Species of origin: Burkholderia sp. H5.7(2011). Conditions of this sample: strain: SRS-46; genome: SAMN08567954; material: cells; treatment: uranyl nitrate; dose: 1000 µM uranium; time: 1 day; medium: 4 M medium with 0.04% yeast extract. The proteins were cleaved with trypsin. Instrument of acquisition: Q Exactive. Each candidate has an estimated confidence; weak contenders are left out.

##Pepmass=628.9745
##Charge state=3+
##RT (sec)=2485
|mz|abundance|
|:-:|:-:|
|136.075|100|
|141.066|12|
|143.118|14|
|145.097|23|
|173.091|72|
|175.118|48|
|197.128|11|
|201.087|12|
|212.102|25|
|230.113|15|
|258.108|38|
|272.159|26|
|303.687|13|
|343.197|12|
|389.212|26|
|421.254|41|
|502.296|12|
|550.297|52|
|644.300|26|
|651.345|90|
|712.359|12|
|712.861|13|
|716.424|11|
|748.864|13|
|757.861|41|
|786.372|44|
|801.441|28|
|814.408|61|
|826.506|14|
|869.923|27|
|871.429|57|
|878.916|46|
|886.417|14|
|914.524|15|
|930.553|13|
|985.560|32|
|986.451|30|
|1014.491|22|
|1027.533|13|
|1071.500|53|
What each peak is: 175.118 (y1) | 421.254 (y3) | 550.297 (y4) | 651.345 (y5) | 814.408 (y6) | 871.429 (y7) | 986.451 (y8) | 757.861 (y13^2) | 878.916 (y15^2) | 258.108 (b3) | 786.372 (b8) | 1014.491 (b10) | 1071.500 (b11) | 748.864 (y13-18^2) | 869.923 (y15-18^2) | 230.113 (a3) | 201.087 (internal AE) | 136.075 (Imm-Y)
Putative IDs:
  GAELSRGDIDGYTEFVR, 0.99
Modifications: none
Calculated monoisotopic mass: 1883.9014 Da
Precursor mass error: +0.2 ppm
Explained intensity: 64%
Bond coverage: 11 of 16
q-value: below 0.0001
Observed mass: 1883.902 Da
Order not shown by the fragments: G1-A2, S5-D8, F15-V16
Probably mixed in: TAVALDAIINQK (2+), giving 173.091 (b2) | 272.159 (b3) | 343.197 (b4) | 389.212 (y3) | 502.296 (y4) | 801.441 (y7) | 914.524 (y8) | 985.560 (y9)